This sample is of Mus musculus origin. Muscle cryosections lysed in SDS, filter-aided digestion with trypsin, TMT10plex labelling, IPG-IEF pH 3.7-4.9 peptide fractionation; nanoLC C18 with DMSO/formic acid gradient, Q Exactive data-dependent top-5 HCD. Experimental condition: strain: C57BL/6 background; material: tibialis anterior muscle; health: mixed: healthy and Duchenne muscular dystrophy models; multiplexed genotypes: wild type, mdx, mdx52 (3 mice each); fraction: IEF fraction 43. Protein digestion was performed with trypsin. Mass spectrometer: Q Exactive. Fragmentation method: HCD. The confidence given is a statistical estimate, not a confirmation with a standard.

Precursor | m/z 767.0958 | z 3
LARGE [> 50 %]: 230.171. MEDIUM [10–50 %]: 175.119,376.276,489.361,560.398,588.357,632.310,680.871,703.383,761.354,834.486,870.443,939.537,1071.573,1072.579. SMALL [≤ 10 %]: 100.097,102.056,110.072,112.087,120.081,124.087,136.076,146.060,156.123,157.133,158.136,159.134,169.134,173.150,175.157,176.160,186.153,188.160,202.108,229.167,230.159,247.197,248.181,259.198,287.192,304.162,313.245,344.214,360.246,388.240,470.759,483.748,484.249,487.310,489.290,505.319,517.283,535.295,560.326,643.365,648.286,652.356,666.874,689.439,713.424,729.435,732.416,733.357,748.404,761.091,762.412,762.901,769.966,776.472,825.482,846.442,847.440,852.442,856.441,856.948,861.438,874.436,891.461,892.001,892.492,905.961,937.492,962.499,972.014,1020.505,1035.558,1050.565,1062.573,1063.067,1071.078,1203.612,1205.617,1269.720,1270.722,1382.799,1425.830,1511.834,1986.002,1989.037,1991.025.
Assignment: no confident match
Measured neutral mass: 2298.266 Da